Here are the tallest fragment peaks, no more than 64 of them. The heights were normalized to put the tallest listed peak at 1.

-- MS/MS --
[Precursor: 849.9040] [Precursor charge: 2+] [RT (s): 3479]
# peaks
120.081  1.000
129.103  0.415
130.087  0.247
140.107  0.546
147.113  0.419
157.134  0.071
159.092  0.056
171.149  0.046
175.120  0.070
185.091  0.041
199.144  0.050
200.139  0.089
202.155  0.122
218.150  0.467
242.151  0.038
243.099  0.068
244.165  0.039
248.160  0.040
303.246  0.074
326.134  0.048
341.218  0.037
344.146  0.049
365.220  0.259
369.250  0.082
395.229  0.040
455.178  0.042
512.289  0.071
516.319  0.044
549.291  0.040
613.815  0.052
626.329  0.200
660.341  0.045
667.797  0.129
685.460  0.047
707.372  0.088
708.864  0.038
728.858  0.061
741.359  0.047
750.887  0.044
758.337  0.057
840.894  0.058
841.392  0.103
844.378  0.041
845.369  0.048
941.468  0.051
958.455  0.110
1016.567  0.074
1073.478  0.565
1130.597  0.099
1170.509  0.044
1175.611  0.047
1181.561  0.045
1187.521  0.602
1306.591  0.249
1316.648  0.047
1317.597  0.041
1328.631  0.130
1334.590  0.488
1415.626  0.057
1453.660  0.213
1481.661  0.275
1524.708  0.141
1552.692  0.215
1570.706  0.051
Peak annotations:
147.113 y1
218.150 y2
365.220 y3
512.289 y4
626.329 y5
741.359 y6
941.468 y8
549.291 y9^2
613.815 y10^2
728.858 y12^2
243.099 b2
344.146 b3
758.337 b6
845.369 b7
958.455 b8
1073.478 b9
1187.521 b10
1334.590 b11
667.797 b11^2
1481.661 b12
1552.692 b13
129.103 y1-18
130.087 y1-17
200.139 y2-18
326.134 b3-18
455.178 b4-18
1306.591 a11
1453.660 a12
1524.708 a13
840.894 precursor-18^2
841.392 precursor-17^2
120.081 imm(F)
First choice: (+42.01)-AETEERSLDNFFAK
Estimated confidence: 0.99
Modifications: acetylation on the N-terminus | Elemental formula: C74H111N19O27 | Error: +2.2 ppm | Matched intensity: 75% | Protein match: Protein CDV3 homolog (CDV3, Q9UKY7) | Location: 2-15 | Protein's organism: Homo sapiens | Measured neutral mass: 1697.793 Da

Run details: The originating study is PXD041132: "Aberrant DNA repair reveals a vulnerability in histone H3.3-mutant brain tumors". Derived from Homo sapiens. The sample: strain: U2OS; material: cells (histone gel bands from total extract). Proteolytic enzyme: trypsin. Measured on Q Exactive HF (HCD).